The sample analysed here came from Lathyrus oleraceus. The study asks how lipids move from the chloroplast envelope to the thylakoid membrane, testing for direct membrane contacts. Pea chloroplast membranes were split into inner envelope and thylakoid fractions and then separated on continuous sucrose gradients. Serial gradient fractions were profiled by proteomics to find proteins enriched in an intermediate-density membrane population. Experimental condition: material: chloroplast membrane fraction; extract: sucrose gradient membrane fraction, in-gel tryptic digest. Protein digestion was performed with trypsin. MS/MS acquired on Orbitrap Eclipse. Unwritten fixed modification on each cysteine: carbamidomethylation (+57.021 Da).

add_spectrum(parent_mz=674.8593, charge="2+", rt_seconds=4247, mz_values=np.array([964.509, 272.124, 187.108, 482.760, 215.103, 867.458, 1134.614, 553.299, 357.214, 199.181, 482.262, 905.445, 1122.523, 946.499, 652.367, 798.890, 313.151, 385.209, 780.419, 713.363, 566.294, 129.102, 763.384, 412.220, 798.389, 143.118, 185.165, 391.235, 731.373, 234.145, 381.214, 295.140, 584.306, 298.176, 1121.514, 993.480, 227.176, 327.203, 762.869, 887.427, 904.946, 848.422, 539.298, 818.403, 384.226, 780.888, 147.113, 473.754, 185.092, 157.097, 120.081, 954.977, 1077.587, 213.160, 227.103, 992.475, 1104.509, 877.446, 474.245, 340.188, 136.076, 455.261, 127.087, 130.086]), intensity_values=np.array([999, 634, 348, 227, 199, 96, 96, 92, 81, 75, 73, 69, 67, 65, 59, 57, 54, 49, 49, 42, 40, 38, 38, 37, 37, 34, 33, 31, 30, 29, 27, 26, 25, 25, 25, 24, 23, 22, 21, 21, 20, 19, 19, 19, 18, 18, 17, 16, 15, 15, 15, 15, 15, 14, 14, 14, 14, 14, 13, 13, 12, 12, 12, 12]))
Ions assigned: 147.113 y1 +K | 234.145 y2 +S | 381.214 y3 +F | 553.299 y5 +AT | 652.367 y6 +V | 780.419 y7 +Q | 964.509 y9 +PS | 482.760 y9++ | 1077.587 y10 +L | 539.298 y10++ | 1134.614 y11 +G | 215.103 b2 +DV | 272.124 b3 +G | 385.209 b4 +L | 482.262 b5 +P | 867.458 b9 | 129.102 y1-H2O | 130.086 y1-NH3 | 946.499 y9-H2O | 473.754 y9-H2O++ | 474.245 y9-NH3++ | 187.108 a2 | 357.214 a4 | 157.097 internal VG | 185.092 internal PS | 295.140 internal PSQ-H2O | 298.176 internal LPS | 313.151 internal PSQ | 412.220 internal PSQV | 584.306 internal PSQVAT | 120.081 imm. F
Rank 1: DVGLPSQVATFSK
Match confidence: 99%
Could also be: nothing close
Modified residues: none
Calculated mass: 1347.7034 Da
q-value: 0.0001